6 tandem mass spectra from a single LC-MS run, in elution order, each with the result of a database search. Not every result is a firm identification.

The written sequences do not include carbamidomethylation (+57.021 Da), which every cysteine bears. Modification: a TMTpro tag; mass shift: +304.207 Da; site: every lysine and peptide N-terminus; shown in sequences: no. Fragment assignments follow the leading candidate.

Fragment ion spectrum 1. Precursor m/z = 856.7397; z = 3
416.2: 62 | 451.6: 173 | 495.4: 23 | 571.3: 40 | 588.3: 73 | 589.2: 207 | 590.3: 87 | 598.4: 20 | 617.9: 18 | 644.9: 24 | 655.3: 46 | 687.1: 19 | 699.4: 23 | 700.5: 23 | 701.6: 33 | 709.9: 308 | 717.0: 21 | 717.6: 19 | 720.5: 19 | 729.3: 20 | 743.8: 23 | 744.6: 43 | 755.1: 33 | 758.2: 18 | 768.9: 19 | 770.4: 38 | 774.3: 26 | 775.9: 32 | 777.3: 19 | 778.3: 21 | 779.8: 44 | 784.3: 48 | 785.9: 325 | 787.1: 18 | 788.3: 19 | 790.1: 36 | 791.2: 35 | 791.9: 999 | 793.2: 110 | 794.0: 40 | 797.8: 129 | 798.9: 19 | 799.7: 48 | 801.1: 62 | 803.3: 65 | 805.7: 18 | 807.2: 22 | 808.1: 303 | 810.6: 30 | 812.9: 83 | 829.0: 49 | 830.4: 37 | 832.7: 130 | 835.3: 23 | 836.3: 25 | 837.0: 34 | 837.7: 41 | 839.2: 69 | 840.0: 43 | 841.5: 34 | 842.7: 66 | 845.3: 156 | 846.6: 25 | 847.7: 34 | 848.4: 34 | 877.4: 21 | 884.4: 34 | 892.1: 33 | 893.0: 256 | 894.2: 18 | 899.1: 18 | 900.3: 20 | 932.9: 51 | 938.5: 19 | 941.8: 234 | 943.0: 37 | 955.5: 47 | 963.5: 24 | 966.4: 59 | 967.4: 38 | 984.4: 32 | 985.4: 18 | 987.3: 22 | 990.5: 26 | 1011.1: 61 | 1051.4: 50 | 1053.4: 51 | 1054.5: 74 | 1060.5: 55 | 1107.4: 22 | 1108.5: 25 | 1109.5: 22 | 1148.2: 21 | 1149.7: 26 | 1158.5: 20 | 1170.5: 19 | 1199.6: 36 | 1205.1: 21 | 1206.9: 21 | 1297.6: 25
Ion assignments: {"y2": 588.3, "y11(2+)": 793.2, "y13(2+)": 893.0, "b4": 784.3, "b6": 984.4, "b3-H3PO4": 589.2, "y1 or y5(2+)": 451.6, "y14(2+) or b15-H3PO4(2+)": 941.8, "b3-H3PO4+i": 590.3, "b6+i": 985.4}
Plausible peptides:
- TNS(+79.97)PSIS(+79.97)PSMLSNAEHK | weak
- TNS(+79.97)PSISPS(+79.97)MLSNAEHK | very weak
- T(+79.97)NSPSIS(+79.97)PSMLSNAEHK | very weak
- TNS(+79.97)PSISPSMLS(+79.97)NAEHK | very weak
The doubt is over which residue is modified.

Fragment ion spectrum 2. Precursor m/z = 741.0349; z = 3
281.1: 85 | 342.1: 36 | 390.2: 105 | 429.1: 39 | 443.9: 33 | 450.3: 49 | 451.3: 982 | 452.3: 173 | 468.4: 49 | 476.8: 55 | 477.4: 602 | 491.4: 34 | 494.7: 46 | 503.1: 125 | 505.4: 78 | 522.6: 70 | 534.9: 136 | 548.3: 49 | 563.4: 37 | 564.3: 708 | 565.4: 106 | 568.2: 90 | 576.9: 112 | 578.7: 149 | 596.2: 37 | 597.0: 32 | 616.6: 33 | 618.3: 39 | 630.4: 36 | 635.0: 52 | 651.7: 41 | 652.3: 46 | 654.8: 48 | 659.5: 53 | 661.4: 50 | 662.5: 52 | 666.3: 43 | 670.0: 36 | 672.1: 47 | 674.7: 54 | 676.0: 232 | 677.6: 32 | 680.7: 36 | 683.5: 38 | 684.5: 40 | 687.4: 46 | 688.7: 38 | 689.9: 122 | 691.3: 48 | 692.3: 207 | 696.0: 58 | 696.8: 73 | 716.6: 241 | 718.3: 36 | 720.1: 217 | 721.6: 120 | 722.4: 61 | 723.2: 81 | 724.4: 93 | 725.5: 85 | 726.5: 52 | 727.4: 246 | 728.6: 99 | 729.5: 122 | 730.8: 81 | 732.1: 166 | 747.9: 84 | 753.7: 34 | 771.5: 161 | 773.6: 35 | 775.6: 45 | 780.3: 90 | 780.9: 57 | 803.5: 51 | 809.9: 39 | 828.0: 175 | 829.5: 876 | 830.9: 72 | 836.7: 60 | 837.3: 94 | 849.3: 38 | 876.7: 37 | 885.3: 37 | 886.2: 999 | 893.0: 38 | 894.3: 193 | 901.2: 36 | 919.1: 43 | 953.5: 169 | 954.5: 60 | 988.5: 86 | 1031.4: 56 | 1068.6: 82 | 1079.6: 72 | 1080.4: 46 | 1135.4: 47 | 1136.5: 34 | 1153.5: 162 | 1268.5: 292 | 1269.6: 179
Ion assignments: {"y1": 451.3, "y2": 564.3, "y3": 727.4, "y5": 953.5, "y5(2+)": 477.4, "y6": 1068.6, "y6(2+)": 534.9, "b2": 491.4, "b8": 1153.5, "b9": 1268.5, "b11(2+)": 747.9, "b12(2+)": 829.5, "b13(2+)": 886.2, "b8-H2O(2+)": 568.2, "b12-H3PO4(2+)": 780.3, "y1+i": 452.3, "y2+i": 565.4, "y3+i": 728.6, "y5+i": 954.5, "b9+i": 1269.6}
Plausible peptides:
- SVSS(+79.97)SSSFDPEYIK | weak
- SVSSS(+79.97)SSFDPEYIK | very weak
- SVSSSS(+79.97)SFDPEYIK | very weak
- SVS(+79.97)SSSSFDPEYIK | very weak
The doubt is over which residue is modified.

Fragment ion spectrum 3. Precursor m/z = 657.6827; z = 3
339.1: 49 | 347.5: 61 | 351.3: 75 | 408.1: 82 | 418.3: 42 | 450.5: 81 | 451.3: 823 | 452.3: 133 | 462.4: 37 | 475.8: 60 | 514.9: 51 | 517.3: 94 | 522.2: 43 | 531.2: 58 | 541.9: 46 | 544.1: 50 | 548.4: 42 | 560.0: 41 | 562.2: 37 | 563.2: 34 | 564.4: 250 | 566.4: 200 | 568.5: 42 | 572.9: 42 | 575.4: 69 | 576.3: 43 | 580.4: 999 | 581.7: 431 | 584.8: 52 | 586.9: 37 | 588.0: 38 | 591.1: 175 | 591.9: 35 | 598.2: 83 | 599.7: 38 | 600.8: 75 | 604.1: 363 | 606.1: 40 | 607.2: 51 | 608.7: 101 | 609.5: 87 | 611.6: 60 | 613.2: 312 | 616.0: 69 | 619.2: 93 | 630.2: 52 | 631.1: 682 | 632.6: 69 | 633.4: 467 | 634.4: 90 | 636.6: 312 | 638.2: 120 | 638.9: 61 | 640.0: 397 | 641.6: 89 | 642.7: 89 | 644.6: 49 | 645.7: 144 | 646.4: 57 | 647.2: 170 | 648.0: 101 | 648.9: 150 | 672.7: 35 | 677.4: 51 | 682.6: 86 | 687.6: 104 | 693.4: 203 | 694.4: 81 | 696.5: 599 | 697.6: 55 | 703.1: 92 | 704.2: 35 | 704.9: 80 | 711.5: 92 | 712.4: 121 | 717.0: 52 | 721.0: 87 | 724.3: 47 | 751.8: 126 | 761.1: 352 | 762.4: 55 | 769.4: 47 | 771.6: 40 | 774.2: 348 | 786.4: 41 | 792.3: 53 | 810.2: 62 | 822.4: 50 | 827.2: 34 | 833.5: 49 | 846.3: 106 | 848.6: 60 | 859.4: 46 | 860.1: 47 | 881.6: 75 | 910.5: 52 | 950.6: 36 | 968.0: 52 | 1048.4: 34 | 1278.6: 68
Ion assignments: {"y1": 451.3, "y2": 580.4, "y3": 693.4, "y4": 822.4, "y5(2+)": 462.4, "y7(2+)": 619.2, "b1": 418.3, "b3": 633.4, "b6": 1048.4, "b8": 1278.6, "b8(2+)": 640.0, "b9(2+)": 696.5, "b10(2+)": 761.1, "b6-H3PO4": 950.6, "b6-H3PO4(2+)": 475.8, "b7-H2O(2+)": 566.4, "b8-H3PO4(2+)": 591.1, "b8-H2O(2+)": 631.1, "b9-H3PO4(2+)": 647.2, "b10-H2O(2+)": 751.8, "y1+i": 452.3, "b3+i": 634.4, "y3+i": 694.4}
Plausible peptides:
- LTNTS(+79.97)FTEIEK | moderate
- LTNT(+79.97)SFTEIEK | very weak
The doubt is over which residue is modified.

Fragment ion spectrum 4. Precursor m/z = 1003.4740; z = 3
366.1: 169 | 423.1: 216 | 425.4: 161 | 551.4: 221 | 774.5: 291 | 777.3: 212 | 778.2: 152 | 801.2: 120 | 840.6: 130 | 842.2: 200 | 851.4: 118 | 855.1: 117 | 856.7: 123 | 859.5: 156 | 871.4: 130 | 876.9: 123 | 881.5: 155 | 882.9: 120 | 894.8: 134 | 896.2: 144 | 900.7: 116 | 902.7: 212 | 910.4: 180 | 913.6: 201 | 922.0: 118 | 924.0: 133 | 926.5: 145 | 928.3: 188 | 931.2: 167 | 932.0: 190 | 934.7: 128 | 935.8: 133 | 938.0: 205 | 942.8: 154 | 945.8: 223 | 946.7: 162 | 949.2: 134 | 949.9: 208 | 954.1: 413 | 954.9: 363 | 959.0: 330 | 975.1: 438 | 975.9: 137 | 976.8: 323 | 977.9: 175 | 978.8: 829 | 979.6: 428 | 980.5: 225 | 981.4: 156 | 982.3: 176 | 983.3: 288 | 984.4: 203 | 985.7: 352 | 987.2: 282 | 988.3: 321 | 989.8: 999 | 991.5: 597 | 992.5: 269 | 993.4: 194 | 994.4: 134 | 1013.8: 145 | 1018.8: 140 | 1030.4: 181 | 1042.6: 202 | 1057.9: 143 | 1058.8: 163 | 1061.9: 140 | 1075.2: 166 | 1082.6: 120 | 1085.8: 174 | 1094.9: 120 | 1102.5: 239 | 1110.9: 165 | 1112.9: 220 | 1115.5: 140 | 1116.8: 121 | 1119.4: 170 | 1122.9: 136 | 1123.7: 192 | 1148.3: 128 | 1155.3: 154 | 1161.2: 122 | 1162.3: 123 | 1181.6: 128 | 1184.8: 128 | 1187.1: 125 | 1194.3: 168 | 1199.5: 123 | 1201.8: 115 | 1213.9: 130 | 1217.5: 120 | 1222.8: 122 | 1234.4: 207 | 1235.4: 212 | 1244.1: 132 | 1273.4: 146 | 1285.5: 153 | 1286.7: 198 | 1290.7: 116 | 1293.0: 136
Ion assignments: {"y3": 425.4, "y6": 774.5, "y10": 1201.8, "y18(2+)": 989.8, "y20(2+)": 1116.8, "b8": 1217.5, "b21(2+)": 1293.0, "b20-H3PO4(2+)": 1194.3, "y17(2+) or b15(2+)": 954.1, "b7 or y9": 1102.5}
Plausible peptides:
- DEEVS(+79.97)SADISSSSEVISQHLVSYR | weak
- DEEVSS(+79.97)ADISSSSEVISQHLVSYR | very weak
The doubt is over which residue is modified.

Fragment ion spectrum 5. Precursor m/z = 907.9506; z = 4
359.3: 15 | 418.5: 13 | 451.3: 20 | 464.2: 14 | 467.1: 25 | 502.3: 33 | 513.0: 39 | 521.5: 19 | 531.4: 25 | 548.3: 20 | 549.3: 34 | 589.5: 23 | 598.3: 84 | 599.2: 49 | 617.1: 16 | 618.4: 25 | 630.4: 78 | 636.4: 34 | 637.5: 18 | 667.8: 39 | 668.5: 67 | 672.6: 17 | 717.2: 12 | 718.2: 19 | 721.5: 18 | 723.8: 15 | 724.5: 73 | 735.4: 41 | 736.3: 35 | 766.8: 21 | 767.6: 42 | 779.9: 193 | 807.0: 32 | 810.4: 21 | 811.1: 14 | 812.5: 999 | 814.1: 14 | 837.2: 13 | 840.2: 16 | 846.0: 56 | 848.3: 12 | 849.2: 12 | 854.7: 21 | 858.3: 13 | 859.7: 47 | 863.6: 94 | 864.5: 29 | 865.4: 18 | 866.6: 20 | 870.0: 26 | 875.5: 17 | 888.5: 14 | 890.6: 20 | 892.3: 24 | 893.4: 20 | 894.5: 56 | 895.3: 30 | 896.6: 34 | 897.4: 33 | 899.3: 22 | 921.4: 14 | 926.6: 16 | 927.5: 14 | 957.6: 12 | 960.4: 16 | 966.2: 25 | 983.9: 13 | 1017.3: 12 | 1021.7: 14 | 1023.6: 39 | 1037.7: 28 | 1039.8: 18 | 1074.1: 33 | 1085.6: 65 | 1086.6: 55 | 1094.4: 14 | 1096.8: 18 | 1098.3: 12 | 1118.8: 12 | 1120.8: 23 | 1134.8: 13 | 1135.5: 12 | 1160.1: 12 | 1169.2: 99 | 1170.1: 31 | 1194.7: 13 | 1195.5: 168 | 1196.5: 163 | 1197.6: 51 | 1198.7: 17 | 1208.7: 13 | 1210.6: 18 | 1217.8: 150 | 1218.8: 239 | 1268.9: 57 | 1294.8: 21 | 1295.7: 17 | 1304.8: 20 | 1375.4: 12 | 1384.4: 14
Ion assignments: {"y5": 630.4, "y15(2+)": 810.4, "y17(2+)": 894.5, "y21(2+)": 1085.6, "y22(2+)": 1169.2, "y22(3+)": 779.9, "y23(2+)": 1217.8, "b3": 636.4, "b5": 863.6, "b8": 1195.5, "b8(2+)": 598.3, "b2-H2O": 531.4, "b3-H2O": 618.4, "y7-H2O or y23(3+)": 812.5, "b3+i": 637.5, "b5+i": 864.5}
Plausible peptides:
- MLSVQCATPS(+79.97)PPTSPASPTPPVNPLSSDRPR | strong
- MLSVQCATPSPPTS(+79.97)PASPTPPVNPLSSDRPR | very weak
The doubt is over which residue is modified.

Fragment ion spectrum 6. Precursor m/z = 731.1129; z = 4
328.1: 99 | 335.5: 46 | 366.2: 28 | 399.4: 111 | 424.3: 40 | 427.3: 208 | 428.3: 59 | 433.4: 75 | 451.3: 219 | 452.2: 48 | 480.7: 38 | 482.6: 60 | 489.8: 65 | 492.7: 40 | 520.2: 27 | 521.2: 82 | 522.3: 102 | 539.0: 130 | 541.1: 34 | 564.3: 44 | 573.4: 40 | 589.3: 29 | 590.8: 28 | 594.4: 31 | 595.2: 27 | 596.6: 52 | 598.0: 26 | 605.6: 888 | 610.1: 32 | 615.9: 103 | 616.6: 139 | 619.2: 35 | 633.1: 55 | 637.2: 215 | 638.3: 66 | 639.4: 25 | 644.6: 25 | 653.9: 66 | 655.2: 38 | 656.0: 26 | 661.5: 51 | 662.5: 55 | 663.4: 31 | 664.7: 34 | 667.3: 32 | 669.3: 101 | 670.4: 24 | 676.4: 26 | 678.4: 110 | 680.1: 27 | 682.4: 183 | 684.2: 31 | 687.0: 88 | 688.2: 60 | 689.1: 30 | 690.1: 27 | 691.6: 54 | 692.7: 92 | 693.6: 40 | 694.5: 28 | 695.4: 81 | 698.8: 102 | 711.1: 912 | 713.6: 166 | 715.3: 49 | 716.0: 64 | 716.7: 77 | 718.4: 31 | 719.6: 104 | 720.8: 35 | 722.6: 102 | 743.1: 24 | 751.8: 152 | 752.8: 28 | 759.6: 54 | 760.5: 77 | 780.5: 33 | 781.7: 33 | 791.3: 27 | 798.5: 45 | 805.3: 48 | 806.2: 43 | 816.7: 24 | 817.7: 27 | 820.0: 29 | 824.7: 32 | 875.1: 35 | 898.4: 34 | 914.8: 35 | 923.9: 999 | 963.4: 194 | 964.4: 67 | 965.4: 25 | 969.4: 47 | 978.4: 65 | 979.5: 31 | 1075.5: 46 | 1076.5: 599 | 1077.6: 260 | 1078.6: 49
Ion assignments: {"y1": 451.3, "y2": 522.3, "y3": 669.3, "y4": 798.5, "y6(2+)": 521.2, "y8(2+)": 605.6, "y14(2+)": 923.9, "b2": 520.2, "b5": 963.4, "b6": 1076.5, "b3-H3PO4": 589.3, "b6-H3PO4": 978.4, "b7-H3PO4": 1075.5, "b10(2+) or b11-H3PO4(2+)": 751.8, "y1+i": 452.2, "y3+i": 670.4, "b5+i": 964.4, "b6-H3PO4+i": 979.5, "b6+i": 1077.6}
Plausible peptides:
- QSS(+79.97)FEIPDDVPLPAGWEM(+15.99)AK | moderate
- QS(+79.97)SFEIPDDVPLPAGWEM(+15.99)AK | very weak
The doubt is over which residue is modified.

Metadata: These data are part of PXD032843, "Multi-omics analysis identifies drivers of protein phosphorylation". In terms of species, the sample is from Mus musculus. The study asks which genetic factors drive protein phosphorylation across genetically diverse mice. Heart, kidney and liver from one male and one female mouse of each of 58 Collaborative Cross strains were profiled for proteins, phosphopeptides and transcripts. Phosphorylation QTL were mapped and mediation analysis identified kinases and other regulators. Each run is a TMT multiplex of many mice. Experimental condition: strain: Collaborative Cross strains (mixed in multiplex); material: kidney; treatment: fasted 6 hours; extract: Fe-NTA phosphopeptide enrichment; multiplexed samples: male and female mice of 58 Collaborative Cross strains plus pooled reference. Proteolysis was carried out with trypsin. The fragments were produced by CID. Fragment m/z values are accurate only to about 0.5.